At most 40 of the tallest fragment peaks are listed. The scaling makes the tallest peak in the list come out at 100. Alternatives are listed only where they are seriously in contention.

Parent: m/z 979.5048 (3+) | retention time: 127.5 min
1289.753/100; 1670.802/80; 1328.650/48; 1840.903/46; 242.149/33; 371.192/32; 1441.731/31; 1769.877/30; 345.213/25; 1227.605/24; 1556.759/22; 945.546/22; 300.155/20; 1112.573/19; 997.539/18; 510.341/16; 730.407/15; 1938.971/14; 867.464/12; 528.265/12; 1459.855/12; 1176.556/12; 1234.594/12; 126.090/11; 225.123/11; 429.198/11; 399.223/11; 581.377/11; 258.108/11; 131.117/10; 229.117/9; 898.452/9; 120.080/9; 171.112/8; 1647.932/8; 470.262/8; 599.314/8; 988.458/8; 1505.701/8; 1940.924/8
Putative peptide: IQEVEGLEVVAVNDLTDDDM(+57.02)LAHLLK (35%) / IQEVEGLEVVAVNDLTDDD(+57.02)MLAHLLK (35%)
Too few site-determining ions to place the modification firmly.
Precursor neutral mass: 2935.493 Da
Annotated peaks (best match): 171.112 [internal-GL], 225.123 [b2-NH3], 229.117 [internal-EV], 242.149 [b2], 258.108 [internal-QE], 300.155 [internal-EGL], 371.192 [b3], 399.223 [internal-VEGL], 429.198 [internal-EGLE], 470.262 [b4], 510.341 [y4], 581.377 [y5], 898.452 [b8], 1112.573 [y9], 1227.605 [y10], 1328.650 [y11], 1441.731 [y12], 1556.759 [y13], 1670.802 [y14], 1769.877 [y15], 1840.903 [y16]

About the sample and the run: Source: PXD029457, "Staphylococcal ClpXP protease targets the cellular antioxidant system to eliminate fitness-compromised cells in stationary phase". This one is from Staphylococcus aureus. Proteolysis: trypsin. The data come from Orbitrap Fusion Lumos.